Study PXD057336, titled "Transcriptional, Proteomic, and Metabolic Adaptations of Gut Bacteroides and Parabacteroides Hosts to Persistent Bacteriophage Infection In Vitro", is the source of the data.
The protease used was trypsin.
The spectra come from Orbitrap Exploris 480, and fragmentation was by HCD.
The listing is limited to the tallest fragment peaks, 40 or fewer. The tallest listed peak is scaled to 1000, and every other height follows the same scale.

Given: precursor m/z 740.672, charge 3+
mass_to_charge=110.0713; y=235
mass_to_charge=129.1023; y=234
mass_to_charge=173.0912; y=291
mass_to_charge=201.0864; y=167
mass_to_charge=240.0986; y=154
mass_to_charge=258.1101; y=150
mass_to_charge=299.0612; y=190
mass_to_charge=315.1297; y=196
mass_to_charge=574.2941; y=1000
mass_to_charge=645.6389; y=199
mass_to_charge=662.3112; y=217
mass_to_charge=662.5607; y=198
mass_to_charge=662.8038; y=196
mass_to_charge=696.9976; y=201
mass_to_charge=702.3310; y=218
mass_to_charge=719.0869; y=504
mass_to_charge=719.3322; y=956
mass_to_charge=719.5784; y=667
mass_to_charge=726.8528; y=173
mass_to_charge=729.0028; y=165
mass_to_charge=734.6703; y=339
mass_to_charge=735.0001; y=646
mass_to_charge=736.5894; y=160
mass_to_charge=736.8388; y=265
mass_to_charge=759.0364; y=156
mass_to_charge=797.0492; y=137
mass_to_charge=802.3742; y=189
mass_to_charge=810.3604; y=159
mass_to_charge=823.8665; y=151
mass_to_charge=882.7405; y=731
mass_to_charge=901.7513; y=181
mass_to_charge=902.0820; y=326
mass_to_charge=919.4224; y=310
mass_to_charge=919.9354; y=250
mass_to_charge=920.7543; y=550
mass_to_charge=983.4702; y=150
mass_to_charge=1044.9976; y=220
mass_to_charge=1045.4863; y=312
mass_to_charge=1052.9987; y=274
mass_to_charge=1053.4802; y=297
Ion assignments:
y(5): 574.2941
y(9): 983.4702
b(15)^2: 823.8665
precursor-18^3: 734.6703
precursor-17^3: 735.0001
imm. H: 110.0713
Candidate sequences:
1) REEFNGSQTSTGNTHPSNTR [0.60]